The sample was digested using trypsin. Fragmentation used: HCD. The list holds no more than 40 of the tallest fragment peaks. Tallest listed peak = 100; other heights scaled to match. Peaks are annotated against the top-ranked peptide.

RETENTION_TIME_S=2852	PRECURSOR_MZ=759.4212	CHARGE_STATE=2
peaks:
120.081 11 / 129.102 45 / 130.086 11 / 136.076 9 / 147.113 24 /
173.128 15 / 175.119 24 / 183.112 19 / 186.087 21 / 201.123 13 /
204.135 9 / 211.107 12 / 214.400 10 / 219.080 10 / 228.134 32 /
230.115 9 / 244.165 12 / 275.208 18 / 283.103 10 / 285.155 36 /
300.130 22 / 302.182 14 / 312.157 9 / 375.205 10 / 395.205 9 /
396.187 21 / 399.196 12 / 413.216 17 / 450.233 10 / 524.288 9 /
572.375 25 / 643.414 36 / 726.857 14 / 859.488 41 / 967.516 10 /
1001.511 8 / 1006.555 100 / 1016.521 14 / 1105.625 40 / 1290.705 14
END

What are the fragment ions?
m/z 147.113: y1 +K
m/z 275.208: y2 +K
m/z 572.375: y5 +PTV
m/z 643.414: y6 +A
m/z 859.488: y8 +TD
m/z 1006.555: y9 +F
m/z 1105.625: y10 +V
m/z 1290.705: y12 +GQ
m/z 228.134: b2 +LN
m/z 285.155: b3 +G
m/z 413.216: b4 +Q
m/z 129.102: y1-H2O
m/z 130.086: y1-NH3
m/z 211.107: b2-NH3
m/z 395.205: b4-H2O
m/z 396.187: b4-NH3
m/z 173.128: internal TV-CO
m/z 183.112: internal TV-H2O
m/z 186.087: internal GQ
m/z 201.123: internal TV
m/z 300.130: internal NGQ
m/z 375.205: internal QVF
m/z 399.196: internal NGQV
m/z 120.081: imm. F

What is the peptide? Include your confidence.
LNGQVFTDAPTVKK 0.99